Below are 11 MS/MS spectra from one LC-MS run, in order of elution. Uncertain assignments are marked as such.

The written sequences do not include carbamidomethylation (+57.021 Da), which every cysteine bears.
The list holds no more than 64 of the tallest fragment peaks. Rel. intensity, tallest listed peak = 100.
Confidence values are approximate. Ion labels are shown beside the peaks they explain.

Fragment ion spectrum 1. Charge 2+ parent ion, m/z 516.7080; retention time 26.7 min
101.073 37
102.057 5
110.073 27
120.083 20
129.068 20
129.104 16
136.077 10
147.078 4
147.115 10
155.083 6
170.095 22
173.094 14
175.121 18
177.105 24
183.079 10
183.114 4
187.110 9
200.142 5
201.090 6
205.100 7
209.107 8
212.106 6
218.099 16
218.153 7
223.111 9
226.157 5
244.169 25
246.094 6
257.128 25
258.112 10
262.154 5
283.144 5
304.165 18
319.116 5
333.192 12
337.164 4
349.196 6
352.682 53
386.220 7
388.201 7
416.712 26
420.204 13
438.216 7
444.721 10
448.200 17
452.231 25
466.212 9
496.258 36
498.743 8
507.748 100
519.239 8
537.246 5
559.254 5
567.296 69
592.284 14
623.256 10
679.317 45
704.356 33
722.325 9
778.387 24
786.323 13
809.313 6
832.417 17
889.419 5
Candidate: not identified

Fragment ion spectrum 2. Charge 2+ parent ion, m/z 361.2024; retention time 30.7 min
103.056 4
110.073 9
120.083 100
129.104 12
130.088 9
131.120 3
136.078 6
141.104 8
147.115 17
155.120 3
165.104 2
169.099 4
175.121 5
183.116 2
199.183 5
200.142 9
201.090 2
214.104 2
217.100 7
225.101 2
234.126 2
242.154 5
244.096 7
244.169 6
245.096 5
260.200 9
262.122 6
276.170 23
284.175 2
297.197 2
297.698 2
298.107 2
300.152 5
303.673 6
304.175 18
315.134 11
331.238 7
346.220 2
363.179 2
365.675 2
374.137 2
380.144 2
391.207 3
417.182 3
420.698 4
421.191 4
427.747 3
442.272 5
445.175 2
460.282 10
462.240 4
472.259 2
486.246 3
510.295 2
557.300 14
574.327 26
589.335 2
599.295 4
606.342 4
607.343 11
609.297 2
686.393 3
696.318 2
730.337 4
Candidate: unknown

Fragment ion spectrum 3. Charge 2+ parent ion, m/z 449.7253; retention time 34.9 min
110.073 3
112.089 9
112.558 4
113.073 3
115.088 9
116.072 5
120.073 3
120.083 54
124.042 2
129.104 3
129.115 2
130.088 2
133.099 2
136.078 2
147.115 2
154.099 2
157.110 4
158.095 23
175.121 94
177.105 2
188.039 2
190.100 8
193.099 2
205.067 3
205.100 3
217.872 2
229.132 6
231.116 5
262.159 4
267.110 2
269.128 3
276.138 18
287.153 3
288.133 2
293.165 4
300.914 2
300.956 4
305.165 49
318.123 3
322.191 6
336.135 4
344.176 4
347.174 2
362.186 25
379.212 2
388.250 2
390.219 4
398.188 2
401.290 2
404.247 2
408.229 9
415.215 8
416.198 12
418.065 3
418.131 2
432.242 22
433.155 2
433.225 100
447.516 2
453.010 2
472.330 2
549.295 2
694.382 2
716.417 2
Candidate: none found

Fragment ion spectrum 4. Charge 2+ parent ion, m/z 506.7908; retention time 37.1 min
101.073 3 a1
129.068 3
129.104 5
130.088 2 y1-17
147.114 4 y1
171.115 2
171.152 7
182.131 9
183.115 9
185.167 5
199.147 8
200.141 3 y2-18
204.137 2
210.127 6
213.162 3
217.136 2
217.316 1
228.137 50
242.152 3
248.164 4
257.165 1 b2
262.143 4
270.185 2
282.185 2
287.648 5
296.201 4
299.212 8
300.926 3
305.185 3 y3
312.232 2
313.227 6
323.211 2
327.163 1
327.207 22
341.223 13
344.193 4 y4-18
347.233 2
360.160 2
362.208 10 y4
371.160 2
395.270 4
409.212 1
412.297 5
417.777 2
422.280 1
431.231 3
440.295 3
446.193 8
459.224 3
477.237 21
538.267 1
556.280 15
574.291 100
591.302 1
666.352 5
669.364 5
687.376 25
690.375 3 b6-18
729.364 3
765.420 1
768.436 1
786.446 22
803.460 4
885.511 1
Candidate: QKTHRGSAK, probability 25%; alternatively something unlisted, probability 75%

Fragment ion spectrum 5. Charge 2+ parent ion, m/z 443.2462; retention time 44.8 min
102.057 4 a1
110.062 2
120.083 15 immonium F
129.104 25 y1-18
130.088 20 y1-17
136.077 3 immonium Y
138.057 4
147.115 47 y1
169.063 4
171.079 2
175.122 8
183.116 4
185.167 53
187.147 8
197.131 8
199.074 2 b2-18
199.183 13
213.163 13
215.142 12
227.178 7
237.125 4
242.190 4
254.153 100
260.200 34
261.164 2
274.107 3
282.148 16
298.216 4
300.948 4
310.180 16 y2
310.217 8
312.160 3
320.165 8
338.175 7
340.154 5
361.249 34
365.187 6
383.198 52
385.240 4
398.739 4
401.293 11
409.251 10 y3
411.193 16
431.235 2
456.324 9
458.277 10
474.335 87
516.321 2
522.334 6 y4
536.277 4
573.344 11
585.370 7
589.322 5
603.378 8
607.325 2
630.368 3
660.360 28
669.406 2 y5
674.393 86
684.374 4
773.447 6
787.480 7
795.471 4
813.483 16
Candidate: ESFLVYK, probability 90%
Modifications: none; Error: +15.2 ppm
Probable second peptide in the scan: ILAMPSVR (2+), giving 175.122 = y1; 227.178 = b2; 298.216 = b3; 458.277 = y4; 589.322 = y5; 660.360 = y6; 773.447 = y7

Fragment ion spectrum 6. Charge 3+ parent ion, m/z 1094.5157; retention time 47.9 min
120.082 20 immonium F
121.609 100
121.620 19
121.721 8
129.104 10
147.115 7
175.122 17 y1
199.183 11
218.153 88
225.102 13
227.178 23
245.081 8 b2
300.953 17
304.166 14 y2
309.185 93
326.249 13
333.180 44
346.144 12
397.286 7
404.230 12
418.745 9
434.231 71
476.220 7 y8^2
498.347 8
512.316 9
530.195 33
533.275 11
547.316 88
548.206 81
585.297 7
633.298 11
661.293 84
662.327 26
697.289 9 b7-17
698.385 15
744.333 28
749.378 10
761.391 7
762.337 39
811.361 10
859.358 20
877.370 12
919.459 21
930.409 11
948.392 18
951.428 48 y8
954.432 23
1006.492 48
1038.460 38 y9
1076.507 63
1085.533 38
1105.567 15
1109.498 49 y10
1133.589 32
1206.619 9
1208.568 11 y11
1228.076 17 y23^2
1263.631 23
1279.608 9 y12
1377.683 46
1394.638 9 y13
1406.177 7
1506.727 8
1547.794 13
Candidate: EDINNGAISMNGEKVESVDAVASPSNSFDER, probability 90%
Modifications: none; Error: +14.1 ppm

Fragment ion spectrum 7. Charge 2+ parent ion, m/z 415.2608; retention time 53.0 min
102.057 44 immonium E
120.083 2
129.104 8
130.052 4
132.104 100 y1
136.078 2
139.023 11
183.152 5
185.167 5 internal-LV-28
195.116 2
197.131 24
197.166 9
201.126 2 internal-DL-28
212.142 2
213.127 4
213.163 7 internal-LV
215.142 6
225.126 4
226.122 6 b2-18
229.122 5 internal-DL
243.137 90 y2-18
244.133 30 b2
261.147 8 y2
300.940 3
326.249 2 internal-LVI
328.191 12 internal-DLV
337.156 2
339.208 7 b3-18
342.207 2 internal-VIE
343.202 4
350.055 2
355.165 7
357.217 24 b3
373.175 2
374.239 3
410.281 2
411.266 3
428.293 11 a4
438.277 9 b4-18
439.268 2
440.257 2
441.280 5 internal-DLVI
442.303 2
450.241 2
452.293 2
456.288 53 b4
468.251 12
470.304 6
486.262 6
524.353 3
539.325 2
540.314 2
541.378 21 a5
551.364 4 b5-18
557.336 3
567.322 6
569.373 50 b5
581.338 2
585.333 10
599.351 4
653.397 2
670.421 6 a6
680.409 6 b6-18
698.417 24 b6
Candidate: KDLVIEL, probability 80%; alternatively something unlisted, probability 20%

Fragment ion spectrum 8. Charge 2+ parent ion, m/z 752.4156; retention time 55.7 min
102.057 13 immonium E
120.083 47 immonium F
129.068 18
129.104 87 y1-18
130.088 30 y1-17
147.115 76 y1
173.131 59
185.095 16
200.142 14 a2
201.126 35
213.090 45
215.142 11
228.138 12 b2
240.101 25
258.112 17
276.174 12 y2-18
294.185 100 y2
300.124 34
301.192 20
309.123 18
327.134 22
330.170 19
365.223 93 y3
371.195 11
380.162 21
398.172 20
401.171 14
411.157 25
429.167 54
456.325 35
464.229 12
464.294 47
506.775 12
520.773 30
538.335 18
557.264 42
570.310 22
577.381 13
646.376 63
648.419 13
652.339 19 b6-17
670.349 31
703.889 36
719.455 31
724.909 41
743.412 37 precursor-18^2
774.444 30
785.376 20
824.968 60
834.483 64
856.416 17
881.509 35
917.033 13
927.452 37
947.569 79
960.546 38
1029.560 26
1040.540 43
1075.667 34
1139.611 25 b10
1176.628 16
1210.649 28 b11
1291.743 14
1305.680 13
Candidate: NLVNDIEIDIAFK, probability 55%; alternatively something unlisted, probability 45%
Probable second peptide in the scan: SIEFSEDELPLVK (2+), giving 201.126 = b2; 330.170 = b3; 456.325 = y4; 1029.560 = y9; 1176.628 = y10; 1305.680 = y11

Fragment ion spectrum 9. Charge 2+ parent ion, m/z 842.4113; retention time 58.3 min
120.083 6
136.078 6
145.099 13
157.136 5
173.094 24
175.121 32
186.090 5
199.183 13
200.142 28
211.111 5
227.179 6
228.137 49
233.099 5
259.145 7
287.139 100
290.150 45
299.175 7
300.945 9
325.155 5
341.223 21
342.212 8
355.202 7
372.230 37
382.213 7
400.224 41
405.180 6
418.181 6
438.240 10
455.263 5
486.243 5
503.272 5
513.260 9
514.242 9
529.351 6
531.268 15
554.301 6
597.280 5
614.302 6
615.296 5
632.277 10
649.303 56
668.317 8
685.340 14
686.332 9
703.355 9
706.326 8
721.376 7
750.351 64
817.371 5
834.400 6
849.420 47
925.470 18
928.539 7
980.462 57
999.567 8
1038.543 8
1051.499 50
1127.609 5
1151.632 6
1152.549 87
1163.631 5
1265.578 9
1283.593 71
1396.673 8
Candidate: unassigned

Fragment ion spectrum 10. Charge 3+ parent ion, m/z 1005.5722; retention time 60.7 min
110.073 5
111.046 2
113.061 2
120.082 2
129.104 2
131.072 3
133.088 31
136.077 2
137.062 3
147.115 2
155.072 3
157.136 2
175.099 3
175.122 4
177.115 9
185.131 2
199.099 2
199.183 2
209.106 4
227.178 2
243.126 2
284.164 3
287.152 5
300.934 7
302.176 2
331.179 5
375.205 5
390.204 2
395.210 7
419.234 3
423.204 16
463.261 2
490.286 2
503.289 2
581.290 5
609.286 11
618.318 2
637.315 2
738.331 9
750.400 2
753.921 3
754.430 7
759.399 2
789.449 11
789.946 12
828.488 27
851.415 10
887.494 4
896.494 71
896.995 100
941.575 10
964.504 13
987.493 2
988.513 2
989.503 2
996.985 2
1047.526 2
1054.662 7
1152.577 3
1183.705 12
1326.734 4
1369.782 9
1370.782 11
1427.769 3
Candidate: no reliable match

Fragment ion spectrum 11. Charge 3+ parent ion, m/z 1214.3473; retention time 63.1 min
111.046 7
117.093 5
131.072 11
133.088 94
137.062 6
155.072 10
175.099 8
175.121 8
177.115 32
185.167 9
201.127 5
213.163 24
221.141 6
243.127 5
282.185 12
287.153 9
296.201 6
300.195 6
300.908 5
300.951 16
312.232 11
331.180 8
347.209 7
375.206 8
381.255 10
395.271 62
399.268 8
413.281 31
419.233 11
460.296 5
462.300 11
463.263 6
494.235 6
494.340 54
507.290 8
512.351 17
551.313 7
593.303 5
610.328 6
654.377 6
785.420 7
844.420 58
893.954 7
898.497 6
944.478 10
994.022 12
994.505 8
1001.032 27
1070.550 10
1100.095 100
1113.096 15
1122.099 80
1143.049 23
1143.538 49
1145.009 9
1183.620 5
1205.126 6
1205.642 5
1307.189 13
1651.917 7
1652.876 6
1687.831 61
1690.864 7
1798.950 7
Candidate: not identified

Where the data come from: Conditions of this sample: material: bacterial cells; medium: meat simulation medium; time: exponential growth phase. Proteolysis: trypsin. The instrument was Q Exactive HF-X, and the fragmentation method was HCD.